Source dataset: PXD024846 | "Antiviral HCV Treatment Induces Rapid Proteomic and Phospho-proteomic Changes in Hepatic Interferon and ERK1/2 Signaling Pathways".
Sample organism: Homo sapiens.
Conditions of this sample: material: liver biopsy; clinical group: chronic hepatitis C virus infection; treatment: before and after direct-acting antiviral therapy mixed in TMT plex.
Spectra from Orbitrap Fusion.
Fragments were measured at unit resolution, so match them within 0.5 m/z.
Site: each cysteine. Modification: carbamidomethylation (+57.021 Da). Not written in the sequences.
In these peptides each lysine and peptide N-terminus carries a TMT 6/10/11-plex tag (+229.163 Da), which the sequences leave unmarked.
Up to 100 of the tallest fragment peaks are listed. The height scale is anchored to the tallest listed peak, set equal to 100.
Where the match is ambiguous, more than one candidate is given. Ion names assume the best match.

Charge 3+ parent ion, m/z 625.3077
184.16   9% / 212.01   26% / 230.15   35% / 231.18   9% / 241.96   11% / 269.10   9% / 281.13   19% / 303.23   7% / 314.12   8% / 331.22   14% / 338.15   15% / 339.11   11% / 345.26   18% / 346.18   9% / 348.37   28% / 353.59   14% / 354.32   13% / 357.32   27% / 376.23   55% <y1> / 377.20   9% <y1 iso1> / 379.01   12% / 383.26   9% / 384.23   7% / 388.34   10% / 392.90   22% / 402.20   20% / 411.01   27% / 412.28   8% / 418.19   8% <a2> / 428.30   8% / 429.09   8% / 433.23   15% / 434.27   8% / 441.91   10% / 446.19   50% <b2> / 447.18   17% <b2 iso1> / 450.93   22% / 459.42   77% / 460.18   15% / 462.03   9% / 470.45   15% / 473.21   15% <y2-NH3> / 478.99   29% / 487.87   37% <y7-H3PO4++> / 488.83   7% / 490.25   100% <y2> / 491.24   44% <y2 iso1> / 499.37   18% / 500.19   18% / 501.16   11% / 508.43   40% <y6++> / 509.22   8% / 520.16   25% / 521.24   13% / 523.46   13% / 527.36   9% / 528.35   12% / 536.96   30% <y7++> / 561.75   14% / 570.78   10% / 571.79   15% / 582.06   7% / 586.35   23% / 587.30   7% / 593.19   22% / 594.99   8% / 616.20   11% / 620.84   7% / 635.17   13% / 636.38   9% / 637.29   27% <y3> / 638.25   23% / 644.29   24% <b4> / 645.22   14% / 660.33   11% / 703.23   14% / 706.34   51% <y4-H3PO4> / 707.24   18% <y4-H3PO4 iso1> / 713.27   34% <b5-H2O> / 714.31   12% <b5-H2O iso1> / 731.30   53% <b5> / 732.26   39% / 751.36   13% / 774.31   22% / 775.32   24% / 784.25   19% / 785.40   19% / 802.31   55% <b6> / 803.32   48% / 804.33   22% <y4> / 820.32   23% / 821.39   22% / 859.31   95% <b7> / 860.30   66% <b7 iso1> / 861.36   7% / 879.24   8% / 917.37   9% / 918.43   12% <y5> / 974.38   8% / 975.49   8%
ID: DTPTSAGPNS[+79.9663]FNK, 0.99
Molecular formula: C72[13C]8H127N18[15N]2O29P
Mass error: -0.6 ppm
Intensity explained: 42%
Backbone bonds with an ion: 10 of 12
Organism: Homo sapiens
Order not fixed by the main ion series: D1-T2, P3-T4